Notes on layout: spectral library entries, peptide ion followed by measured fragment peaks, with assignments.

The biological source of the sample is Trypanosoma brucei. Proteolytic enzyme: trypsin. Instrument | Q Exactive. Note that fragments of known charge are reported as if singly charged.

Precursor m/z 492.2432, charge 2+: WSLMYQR
(101.07, 9) "imm Q"
(102.06, 16)
(104.05, 20) "imm M"
(110.07, 39)
(112.09, 10) "imm R-NH3"
(115.09, 11)
(116.07, 8)
(120.08, 87)
(129.10, 50)
(130.07, 49)
(130.09, 20)
(132.08, 23)
(136.08, 36) "imm Y"
(141.10, 4)
(143.12, 6)
(147.11, 23)
(155.08, 7)
(156.08, 4)
(157.10, 3)
(157.11, 3) "y(1)-H2O"
(157.13, 12)
(158.09, 12) "y(1)-NH3"
(159.08, 5)
(159.09, 100) "imm W"
(169.13, 8)
(170.06, 24)
(172.11, 3)
(173.13, 9)
(175.12, 68) "y(1)"
(183.15, 7)
(185.13, 8)
(185.17, 8)
(187.14, 4)
(190.07, 18)
(197.13, 11)
(199.18, 24)
(201.12, 13)
(202.11, 4)
(207.11, 26)
(209.14, 5)
(210.03, 5)
(217.14, 3)
(227.18, 13)
(229.10, 13)
(232.14, 16)
(235.11, 6)
(237.13, 7)
(242.15, 3)
(244.17, 11)
(246.13, 7) "a(2)"
(249.12, 18)
(257.09, 15)
(274.12, 8) "b(2)"
(286.15, 18) "y(2)-NH3"
(288.20, 5)
(292.13, 4)
(303.18, 31) "y(2)"
(321.10, 8)
(332.21, 11)
(333.19, 21)
(342.18, 5)
(350.22, 3)
(388.23, 9)
(395.71, 3)
(416.26, 39)
(448.21, 3)
(449.21, 10) "y(3)-NH3"
(450.24, 4)
(463.30, 7)
(466.24, 35) "y(3)"
(483.73, 7) "p-NH3^2"
(509.25, 3)
(517.28, 8)
(519.25, 28)
(529.35, 38)
(532.25, 13)
(548.26, 6)
(557.37, 7)
(563.32, 3)
(585.37, 8)
(587.39, 12)
(597.28, 51) "y(4)"
(602.25, 3)
(619.38, 4)
(628.31, 6)
(642.43, 14)
(645.33, 7)
(660.38, 14)
(662.36, 19)
(706.41, 28)
(710.37, 67) "y(5)"
(713.46, 10)
(747.41, 14)
(749.39, 16)
(759.46, 12)
(797.40, 88) "y(6)"
(829.43, 3)
(830.43, 4)
(840.42, 5)
(852.40, 9)
Confidence: 0.99

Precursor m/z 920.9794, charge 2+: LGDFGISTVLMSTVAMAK
(102.06, 5)
(120.08, 26) "imm F"
(129.10, 17) "y(1)-H2O"
(136.08, 40)
(143.12, 6) "a(2)"
(147.11, 7) "y(1)"
(171.11, 13) "b(2)"
(173.13, 7)
(175.12, 23)
(185.13, 4)
(200.14, 20) "y(2)-H2O"
(201.12, 7) "y(2)-NH3"
(211.14, 5)
(218.15, 11) "y(2)"
(227.18, 5)
(228.13, 31)
(230.11, 10)
(235.11, 6)
(261.16, 7)
(273.16, 6)
(286.14, 50) "b(3)"
(304.16, 16)
(313.22, 8)
(318.18, 11) "int. FGI"
(320.13, 11) "int. GDF"
(325.19, 25)
(341.22, 72)
(349.19, 8) "y(3)"
(353.18, 27)
(359.13, 5)
(362.13, 5)
(375.20, 12)
(377.14, 11) "int. GDFG"
(388.19, 5)
(405.21, 11) "a(4)"
(417.25, 11)
(420.23, 19) "y(4)"
(433.21, 6) "b(4)"
(438.27, 5)
(445.21, 5)
(462.24, 17) "a(5)"
(466.27, 17)
(470.23, 7)
(472.22, 6) "b(5)-H2O"
(488.29, 22)
(490.23, 30) "b(5)"
(515.33, 11)
(519.30, 7) "y(5)"
(530.33, 4)
(575.32, 16) "a(6)"
(598.29, 8)
(603.32, 15) "b(6)"
(620.35, 9) "y(6)"
(658.39, 11)
(702.37, 5)
(707.38, 19) "y(7)"
(711.37, 7)
(731.40, 10)
(744.28, 11)
(778.93, 5)
(788.43, 4)
(805.42, 7)
(838.42, 30) "y(8)"
(854.48, 9)
(862.44, 10)
(872.45, 6) "b(9)-H2O"
(918.51, 8)
(951.50, 40) "y(9)"
(953.50, 9)
(957.34, 12)
(958.52, 5)
(959.53, 8)
(975.35, 16)
(1030.56, 5)
(1033.53, 16)
(1050.57, 10) "y(10)"
(1051.55, 10)
(1056.57, 13)
(1057.55, 6)
(1120.59, 10)
(1121.57, 5)
(1127.60, 18)
(1138.41, 4)
(1145.58, 46)
(1151.62, 11) "y(11)"
(1152.61, 9)
(1191.60, 13)
(1238.65, 34) "y(12)"
(1239.69, 57)
(1240.70, 100)
(1242.69, 4)
(1273.67, 11)
(1336.48, 7)
(1351.74, 9) "y(13)"
(1353.79, 5)
(1386.74, 4)
(1408.75, 10) "y(14)"
(1499.84, 9)
(1928.98, 12)
(2042.06, 16)
Confidence: 0.99